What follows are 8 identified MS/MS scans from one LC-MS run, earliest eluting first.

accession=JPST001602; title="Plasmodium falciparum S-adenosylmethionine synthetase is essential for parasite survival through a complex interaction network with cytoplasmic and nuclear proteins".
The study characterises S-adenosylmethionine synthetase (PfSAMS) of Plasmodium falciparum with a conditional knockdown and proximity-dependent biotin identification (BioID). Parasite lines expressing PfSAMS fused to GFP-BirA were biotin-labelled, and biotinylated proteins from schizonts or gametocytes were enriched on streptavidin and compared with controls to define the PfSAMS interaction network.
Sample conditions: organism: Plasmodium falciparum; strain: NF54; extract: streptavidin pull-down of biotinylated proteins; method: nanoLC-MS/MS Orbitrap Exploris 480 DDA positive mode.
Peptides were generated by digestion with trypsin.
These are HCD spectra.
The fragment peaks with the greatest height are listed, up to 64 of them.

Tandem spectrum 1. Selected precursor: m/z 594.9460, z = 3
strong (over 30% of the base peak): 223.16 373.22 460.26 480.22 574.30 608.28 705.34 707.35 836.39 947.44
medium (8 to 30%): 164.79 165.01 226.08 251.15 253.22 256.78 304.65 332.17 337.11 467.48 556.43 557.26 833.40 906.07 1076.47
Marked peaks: 373.22 [y3 +PTR], 460.26 [y4 +S], 574.30 [y5 +N], 705.34 [y6 +M], 833.40 [y7 +Q], 947.44 [y8 +N], 1076.47 [y9 +E], 251.15 [b2 +HI], 480.22 [b4 +ND], 608.28 [b5 +Q], 304.65 [b5^2], 707.35 [b6 +V], 836.39 [b7 +E], 557.26 [y5-NH3], 223.16 [a2]
Top hit: HINDQVENQMNSPTR, probability 99%

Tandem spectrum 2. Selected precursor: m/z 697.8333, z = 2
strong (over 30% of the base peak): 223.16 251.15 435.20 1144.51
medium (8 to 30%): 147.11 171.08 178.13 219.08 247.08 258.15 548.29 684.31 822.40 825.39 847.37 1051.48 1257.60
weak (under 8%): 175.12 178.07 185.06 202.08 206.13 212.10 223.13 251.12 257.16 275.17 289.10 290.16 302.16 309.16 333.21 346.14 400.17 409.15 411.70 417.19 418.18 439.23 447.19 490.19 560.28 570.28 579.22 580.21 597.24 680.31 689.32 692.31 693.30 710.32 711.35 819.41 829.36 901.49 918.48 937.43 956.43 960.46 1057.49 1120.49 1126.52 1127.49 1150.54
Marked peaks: 147.11 [y1 +K], 275.17 [y2 +Q], 435.20 [y3 +C(cam)], 548.29 [y4 +I], 711.35 [y5 +Y], 825.39 [y6 +N], 956.43 [y7 +M], 1057.49 [y8 +T], 1144.51 [y9 +S], 1257.60 [y10 +I], 251.15 [b2 +HI], 439.23 [b4 +ST], 570.28 [b5 +M], 684.31 [b6 +N], 847.37 [b7 +Y], 960.46 [b8 +I], 1120.49 [b9 +C(cam)], 257.16 [y2-H2O], 258.15 [y2-NH3], 417.19 [y3-H2O], 418.18 [y3-NH3], 1126.52 [y9-H2O], 1127.49 [y9-NH3], 829.36 [b7-H2O], 223.16 [a2], 689.32 [precursor-NH3^2], 289.10 [internal C(cam)Q]
Top hit: HISTMNYIC(cam)QK, probability 99%
Likely also present: DMVNDPNYDSVK/2 at m/z 698.81, with 247.08 [b2], 333.21 [y3], 346.14 [b3], 822.40 [y7], 937.43 [y8], 1051.48 [y9], 1150.54 [y10]

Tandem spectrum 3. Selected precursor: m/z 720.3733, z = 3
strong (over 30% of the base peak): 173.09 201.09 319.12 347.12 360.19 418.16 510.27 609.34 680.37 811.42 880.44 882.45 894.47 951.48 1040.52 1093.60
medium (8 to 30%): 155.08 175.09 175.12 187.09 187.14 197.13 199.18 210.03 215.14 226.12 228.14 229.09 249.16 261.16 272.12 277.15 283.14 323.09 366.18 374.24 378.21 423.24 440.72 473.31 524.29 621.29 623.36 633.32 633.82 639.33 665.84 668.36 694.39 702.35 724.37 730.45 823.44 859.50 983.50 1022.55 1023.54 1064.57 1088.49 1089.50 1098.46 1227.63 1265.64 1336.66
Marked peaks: 175.12 [y1 +R], 423.24 [y3 +TF], 510.27 [y4 +S], 609.34 [y5 +V], 680.37 [y6 +A], 811.42 [y7 +M], 882.45 [y8 +A], 983.50 [y9 +T], 1040.52 [y10 +G], 1265.64 [y12 +PQ], 633.32 [y12^2], 1336.66 [y13 +A], 201.09 [b2 +AE], 272.12 [b3 +A], 724.37 [b7], 823.44 [b8 +V], 894.47 [b9 +A], 639.33 [b13^2], 665.84 [b14-H2O^2], 173.09 [a2], 187.14 [internal TL-CO], 197.13 [internal TL-H2O], 215.14 [internal TL], 226.12 [internal PQ], 283.14 [internal PQG], 633.82 [y12^2 M+1]
Top hit: AEATTLHVAPQGTAMAVSTFR, probability 99%

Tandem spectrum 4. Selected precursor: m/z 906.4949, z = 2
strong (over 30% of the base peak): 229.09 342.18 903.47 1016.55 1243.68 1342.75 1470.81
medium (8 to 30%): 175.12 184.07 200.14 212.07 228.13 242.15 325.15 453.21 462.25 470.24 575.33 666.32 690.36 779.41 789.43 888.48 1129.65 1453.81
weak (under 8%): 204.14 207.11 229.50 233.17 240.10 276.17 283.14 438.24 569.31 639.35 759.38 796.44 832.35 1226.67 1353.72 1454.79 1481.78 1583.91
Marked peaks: 175.12 [y1 +R], 276.17 [y2 +T], 462.25 [y3 +W], 575.33 [y4 +I], 690.36 [y5 +D], 789.43 [y6 +V], 903.47 [y7 +N], 1016.55 [y8 +I], 1129.65 [y9 +L], 1243.68 [y10 +N], 1342.75 [y11 +V], 1470.81 [y12 +Q], 1583.91 [y13 +I], 229.09 [b2 +NN], 342.18 [b3 +I], 470.24 [b4 +Q], 569.31 [b5 +V], 796.44 [b7 +NL], 1226.67 [y10-NH3], 1453.81 [y12-NH3], 212.07 [b2-NH3], 325.15 [b3-NH3], 453.21 [b4-NH3], 666.32 [b6-NH3], 779.41 [b7-NH3], 200.14 [internal NI-CO], 228.13 [internal NI], 242.15 [internal IQ]
Top hit: NNIQVNLINVDIWTR, probability 99%

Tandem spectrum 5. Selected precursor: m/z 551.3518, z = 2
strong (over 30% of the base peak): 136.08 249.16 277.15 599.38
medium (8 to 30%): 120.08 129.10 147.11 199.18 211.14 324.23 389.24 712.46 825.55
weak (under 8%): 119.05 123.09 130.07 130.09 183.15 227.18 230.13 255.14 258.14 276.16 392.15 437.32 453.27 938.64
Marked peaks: 147.11 [y1 +K], 276.16 [y2 +E], 389.24 [y3 +L], 599.38 [y5 +PI], 712.46 [y6 +L], 825.55 [y7 +L], 938.64 [y8 +L], 277.15 [b2 +YL], 129.10 [y1-H2O], 130.09 [y1-NH3], 258.14 [y2-H2O], 249.16 [a2], 183.15 [internal LP-CO], 199.18 [internal LL-CO], 211.14 [internal LP], 227.18 [internal LL], 324.23 [internal LLP], 437.32 [internal LLLP], 453.27 [internal PILE], 136.08 [imm Y]
Top hit: YLLLPILEK, probability 99%

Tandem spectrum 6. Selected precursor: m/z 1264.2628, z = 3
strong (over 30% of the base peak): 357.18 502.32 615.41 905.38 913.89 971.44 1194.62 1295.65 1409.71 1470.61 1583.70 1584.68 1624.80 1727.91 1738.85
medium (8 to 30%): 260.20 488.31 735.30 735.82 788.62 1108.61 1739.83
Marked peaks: 260.20 [y2 +IK], 502.32 [y4 +EI], 615.41 [y5 +I], 1194.62 [y10], 1295.65 [y11 +T], 1409.71 [y12 +N], 1738.85 [y15 +DDV], 1470.61 [b12], 735.82 [b12^2], 1583.70 [b13 +I], 913.89 [b15^2 +NE], 905.38 [b15-NH3^2], 357.18 [internal NEI]
Top hit: DIFEDSYNKDNEINELLDDVNTSTFEDIEIIK, probability 90%

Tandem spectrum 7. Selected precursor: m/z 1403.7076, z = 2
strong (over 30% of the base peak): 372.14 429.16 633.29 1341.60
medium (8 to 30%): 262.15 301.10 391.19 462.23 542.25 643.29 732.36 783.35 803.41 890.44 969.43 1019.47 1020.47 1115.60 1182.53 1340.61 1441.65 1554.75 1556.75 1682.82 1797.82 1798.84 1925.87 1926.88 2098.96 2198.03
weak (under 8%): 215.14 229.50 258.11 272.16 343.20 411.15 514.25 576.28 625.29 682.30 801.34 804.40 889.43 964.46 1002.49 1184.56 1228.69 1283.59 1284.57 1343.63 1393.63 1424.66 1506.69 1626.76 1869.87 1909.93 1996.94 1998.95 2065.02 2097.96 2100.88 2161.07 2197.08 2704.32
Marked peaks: 889.43 [y7], 1115.60 [y9 +LL], 1228.69 [y10 +I], 215.14 [b2 +IT], 272.16 [b3 +G], 2161.07 [b19]
Top hit: ITGMMLEMDNSELLILLENEEQLK, probability 90%

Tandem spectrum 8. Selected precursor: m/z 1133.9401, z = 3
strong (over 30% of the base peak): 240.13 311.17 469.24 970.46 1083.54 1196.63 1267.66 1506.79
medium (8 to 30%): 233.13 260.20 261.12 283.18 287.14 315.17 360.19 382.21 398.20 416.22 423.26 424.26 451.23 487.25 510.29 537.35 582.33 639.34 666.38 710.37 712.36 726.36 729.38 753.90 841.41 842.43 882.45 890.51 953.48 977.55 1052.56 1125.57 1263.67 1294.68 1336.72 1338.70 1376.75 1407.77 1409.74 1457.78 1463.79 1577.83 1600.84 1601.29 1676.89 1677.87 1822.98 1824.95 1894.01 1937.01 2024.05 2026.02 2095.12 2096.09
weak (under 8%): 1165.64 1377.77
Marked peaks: 260.20 [y2 +LK], 423.26 [y3 +Y], 510.29 [y4 +S], 639.34 [y5 +E], 710.37 [y6 +A], 841.41 [y7 +M], 970.46 [y8 +E], 1083.54 [y9 +I], 1196.63 [y10 +I], 1267.66 [y11 +A], 1338.70 [y12 +A], 1409.74 [y13 +A], 1506.79 [y14 +P], 753.90 [y14^2], 1577.83 [y15 +A], 1676.89 [y16 +V], 1937.01 [y18 +PY], 2024.05 [y19 +S], 315.17 [b3 +TVN], 416.22 [b4 +T], 487.25 [b5 +A], 729.38 [b7 +LE], 1376.75 [b13], 1463.79 [b14 +S], 1822.98 [b17 +PYV], 1894.01 [b18 +A], 398.20 [b4-H2O], 469.24 [b5-H2O], 582.33 [b6-H2O], 712.36 [b7-NH3], 1336.72 [b26-H2O^2], 233.13 [internal PY-CO], 240.13 [internal APA], 261.12 [internal PY], 287.14 [internal NTA], 311.17 [internal APAA], 360.19 [internal PYV]
Top hit: TVNTALEIVNLHASPYVAPAAAIIEMAESYLK, probability 99%